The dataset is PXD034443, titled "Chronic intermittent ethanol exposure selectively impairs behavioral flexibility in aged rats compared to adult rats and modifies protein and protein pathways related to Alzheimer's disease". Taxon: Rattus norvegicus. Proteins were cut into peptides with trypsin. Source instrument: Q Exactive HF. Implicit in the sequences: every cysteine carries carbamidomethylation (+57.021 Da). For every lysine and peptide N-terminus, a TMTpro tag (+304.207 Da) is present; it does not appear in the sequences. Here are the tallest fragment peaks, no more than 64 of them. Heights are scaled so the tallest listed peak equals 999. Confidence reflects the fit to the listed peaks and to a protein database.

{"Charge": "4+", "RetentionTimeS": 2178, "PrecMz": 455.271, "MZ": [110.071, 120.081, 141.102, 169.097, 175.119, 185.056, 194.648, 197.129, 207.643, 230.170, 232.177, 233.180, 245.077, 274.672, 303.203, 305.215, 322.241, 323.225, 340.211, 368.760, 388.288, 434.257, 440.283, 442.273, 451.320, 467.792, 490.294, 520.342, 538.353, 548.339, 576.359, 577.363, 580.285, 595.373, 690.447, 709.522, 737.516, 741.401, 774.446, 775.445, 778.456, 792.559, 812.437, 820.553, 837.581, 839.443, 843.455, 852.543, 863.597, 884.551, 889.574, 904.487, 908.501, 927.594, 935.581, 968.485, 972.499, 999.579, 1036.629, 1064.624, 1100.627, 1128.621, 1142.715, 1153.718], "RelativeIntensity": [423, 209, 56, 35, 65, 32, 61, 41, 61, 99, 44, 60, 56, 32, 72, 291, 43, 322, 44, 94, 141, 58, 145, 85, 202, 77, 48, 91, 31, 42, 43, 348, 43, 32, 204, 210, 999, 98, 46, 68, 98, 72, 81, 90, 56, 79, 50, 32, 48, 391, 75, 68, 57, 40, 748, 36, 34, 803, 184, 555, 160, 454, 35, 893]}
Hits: not identified